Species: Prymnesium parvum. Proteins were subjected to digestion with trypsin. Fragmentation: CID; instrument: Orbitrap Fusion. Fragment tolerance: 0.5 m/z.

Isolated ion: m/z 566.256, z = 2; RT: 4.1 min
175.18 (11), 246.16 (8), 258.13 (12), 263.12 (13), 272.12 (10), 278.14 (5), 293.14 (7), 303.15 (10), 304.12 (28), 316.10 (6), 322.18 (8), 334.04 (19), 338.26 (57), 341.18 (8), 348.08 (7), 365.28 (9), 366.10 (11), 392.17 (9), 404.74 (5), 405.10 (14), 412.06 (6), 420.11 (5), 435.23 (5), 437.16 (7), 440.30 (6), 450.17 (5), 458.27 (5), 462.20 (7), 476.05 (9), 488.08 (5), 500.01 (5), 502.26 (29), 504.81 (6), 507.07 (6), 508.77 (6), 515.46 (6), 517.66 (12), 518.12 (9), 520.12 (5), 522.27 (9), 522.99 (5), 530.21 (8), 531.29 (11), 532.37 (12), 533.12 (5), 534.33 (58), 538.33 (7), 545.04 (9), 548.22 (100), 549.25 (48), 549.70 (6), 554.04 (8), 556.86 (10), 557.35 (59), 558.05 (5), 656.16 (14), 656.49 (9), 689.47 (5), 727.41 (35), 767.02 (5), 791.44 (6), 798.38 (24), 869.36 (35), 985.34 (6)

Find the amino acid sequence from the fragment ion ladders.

Precursor at m/z 566.256 and 2+, hence neutral mass 1130.497 Da.

From the C-terminus, the y series, with water plus one proton (19.018) as its origin:
y2 246.16: +227.14 = perhaps A + R, or K/Q + V, or L/I + N (order unknown)
y3 303.15: +56.99 = G
y4 440.30: +137.15 = H
y6 656.16: +215.86 = perhaps D + T, or E + S (order unknown)
y7 727.41: +71.25 = A
y8 798.38: +70.97 = A
y9 869.36: +70.98 = A
Mass difference, last y ion to MH+: 262.14 = perhaps D + F, or D + M(+15.99), or M + M, or V + Y (order unknown)

b ladder as read from the N-terminus, with a proton (1.007) as the base:
b2 263.12: +262.11 = perhaps D + F, or D + M(+15.99), or M + M, or V + Y (order unknown)
b3 334.04: +70.92 = A
b4 405.10: +71.06 = A
b5 476.05: +70.95 = A
b? 985.34: +509.29 = a gap, not read here
Step from the final b ion to the whole peptide (MH+ - H2O): 128.15 = K/Q

b 985.34 plus y 246.16 differs from the neutral mass plus two protons by 98.99 = V

These steps get as far as <gap 262.11>AAA<gap 215.86>HGV(K/Q), leaving the gaps open.

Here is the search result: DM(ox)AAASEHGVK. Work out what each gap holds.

262.11 = DM(ox) (calculated 262.062)
215.86 = SE (calculated 216.075)
Peptide mass: 1130.503 Da (calculated).

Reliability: very strong
Ion assignments: 246.16 (y2); 263.12 (b2); 303.15 (y3); 316.10 (b3-H2O); 334.04 (b3); 405.10 (b4); 435.23 (y9^2); 440.30 (y4); 458.27 (b5-H2O); 476.05 (b5); 508.77 (y10^2); 557.35 (prec-H2O^2); 656.16 (y6); 727.41 (y7); 798.38 (y8); 869.36 (y9); 985.34 (b10)